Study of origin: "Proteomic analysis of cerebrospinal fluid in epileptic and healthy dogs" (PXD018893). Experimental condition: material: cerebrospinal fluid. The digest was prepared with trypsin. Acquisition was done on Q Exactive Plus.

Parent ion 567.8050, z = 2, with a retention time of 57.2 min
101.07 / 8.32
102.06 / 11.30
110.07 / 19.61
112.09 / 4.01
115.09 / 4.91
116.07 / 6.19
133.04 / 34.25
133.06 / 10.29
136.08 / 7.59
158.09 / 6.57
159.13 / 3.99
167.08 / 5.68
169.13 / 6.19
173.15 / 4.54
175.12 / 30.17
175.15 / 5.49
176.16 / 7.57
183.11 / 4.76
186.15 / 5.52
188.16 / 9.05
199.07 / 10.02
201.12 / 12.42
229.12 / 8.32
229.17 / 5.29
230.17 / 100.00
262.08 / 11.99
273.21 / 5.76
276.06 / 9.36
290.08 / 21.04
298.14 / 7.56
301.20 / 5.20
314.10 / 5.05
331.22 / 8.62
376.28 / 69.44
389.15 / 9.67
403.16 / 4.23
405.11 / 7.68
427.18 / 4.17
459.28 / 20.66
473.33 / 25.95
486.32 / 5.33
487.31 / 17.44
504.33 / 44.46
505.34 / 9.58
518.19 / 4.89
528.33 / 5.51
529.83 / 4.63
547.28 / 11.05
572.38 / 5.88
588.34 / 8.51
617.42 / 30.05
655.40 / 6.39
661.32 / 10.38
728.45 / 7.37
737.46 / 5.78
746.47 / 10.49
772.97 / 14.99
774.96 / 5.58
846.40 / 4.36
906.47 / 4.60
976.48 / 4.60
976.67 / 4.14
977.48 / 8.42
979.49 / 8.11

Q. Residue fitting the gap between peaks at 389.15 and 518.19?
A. Between the peaks lies a gap of 129.04, matching glutamate (E), for which the residue mass is 129.04.

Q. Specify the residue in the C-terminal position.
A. Residue: lysine (K).

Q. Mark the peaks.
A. 101.07 (imm(Q)), 102.06 (imm(E)), 133.04 (imm(C(cam))), 201.12 (a2), 229.12 (b2), 230.17 (cleaved tag), 376.28 (y1), 389.15 (b3), 403.16 (internal-C[Carbamidomethyl]EL), 405.11 (internal-DC[Carbamidomethyl]E), 487.31 (y2-17), 504.33 (y2), 518.19 (b4), 617.42 (y3), 728.45 (y4-18), 746.47 (y4)

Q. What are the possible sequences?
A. LDC[Carbamidomethyl]ELQK[TMT6plex]
Assignment confidence: very strong, 98%
Other possibilities: none

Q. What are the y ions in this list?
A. y1, y2, y3 and y4.

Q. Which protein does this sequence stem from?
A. Catenin beta interacting protein 1 (LOC479600, A0A8C0MF71), residues 147 to 153 (not unique: other genes encoding it, 4).